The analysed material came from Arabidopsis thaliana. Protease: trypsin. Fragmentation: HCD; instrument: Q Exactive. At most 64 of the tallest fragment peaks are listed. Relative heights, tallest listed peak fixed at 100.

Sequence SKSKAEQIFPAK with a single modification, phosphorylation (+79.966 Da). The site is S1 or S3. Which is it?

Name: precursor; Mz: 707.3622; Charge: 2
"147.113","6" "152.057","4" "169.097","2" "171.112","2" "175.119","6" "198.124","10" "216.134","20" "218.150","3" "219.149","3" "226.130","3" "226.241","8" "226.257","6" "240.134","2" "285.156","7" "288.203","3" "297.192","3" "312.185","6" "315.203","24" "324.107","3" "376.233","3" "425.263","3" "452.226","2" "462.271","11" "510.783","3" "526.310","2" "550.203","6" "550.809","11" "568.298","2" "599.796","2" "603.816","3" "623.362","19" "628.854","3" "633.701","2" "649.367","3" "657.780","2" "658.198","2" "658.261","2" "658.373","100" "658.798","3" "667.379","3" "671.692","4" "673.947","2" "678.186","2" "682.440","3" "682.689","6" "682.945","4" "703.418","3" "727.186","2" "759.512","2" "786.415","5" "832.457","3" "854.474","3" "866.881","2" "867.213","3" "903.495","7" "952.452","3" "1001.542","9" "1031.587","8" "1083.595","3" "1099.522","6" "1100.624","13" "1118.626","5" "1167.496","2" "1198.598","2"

It is S3, and not S1, that fits b2 at 216.134, y10++ at 599.796 and y10 at 1198.598. The answer is S3, corresponding to SKS[Phospho]KAEQIFPAK.

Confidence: 0.99
Peaks accounted for: 147.113 y1, 218.150 y2, 315.203 y3, 462.271 y4, 703.418 y6, 832.457 y7, 903.495 y8, 1031.587 y9, 1198.598 y10, 599.796 y10++, 216.134 b2, 952.452 b8, 1099.522 b9, 297.192 y3-H2O, 550.809 y10-H3PO4++, 198.124 b2-H2O, 285.156 b3-H3PO4, 854.474 b8-H3PO4, 1001.542 b9-H3PO4, 658.373 p-H3PO4++, 169.097 internal-PA